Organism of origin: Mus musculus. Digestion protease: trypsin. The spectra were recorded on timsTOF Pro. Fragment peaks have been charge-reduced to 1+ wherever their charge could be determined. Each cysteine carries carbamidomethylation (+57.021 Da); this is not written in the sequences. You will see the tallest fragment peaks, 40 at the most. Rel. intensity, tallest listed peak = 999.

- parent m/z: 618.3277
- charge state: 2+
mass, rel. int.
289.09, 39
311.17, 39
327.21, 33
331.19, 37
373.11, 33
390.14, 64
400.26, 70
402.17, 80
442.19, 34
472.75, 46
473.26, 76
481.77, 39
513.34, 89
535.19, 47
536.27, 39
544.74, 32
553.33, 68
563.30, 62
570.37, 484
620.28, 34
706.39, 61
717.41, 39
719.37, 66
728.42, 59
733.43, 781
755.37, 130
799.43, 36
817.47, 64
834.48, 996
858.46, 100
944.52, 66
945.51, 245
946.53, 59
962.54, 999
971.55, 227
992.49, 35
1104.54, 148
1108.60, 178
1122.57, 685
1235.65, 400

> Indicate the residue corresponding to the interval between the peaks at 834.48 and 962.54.
Here the gap is 128.06, a match for glutamine (Q) with its residue mass of 128.06.

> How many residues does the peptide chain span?
Its length is 10 residues.

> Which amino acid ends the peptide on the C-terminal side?
Lysine [K].

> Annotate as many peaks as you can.
513.34 (y4), 570.37 (y5), 733.43 (y6), 834.48 (y7), 962.54 (y8), 481.77 (y8++), 1122.57 (y9), 402.17 (b3), 992.49 (b8), 944.52 (y8-H2O), 945.51 (y8-NH3), 473.26 (y8-NH3++), 536.27 (b9-H2O++), 1235.65 (p), 289.09 (int. CQ), 390.14 (int. CQT)

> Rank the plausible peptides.
ICQTYGLRPK, probability 99%

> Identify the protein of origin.
Alpha-actinin-3 (Actn3, O88990), residues 591 to 600.

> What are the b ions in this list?
b3 and b8.

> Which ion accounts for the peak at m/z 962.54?
It is y8 at m/z 962.54: the last 8 residues (QTYGLRPK), charge 1+.

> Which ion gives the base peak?
The signal at m/z 962.54 is annotated y8: the last 8 residues (QTYGLRPK), charge 1+.